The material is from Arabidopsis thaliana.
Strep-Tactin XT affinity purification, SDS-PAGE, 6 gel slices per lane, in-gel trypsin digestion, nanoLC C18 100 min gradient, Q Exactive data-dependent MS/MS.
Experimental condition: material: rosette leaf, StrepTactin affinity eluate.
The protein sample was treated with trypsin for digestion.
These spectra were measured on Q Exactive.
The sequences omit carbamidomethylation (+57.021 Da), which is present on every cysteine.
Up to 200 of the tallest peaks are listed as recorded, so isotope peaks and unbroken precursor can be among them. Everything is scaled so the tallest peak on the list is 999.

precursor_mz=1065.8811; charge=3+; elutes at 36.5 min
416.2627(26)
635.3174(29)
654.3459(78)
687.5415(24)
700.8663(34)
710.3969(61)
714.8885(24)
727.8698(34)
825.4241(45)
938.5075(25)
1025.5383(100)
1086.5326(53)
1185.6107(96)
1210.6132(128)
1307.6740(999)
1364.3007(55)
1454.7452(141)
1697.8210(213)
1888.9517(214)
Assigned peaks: y4+ (416.2627); y6+ (710.3969); y7+ (825.4241); y8+ (938.5075); y9+ (1025.5383); y11+ (1210.6132); y12+ (1307.6740); y12++ (654.3459); y13+ (1454.7452); y13++ (727.8698); y15+ (1697.8210); b9+ (1086.5326); b10+ (1185.6107); b16+ (1888.9517); b11-NH3++ (635.3174)
Ranked matches:
#1 [Formyl]-TDKIKDEDIVTLVDQFPGQSIDFFGALR (less likely)
Precursor neutral mass: 3194.621 Da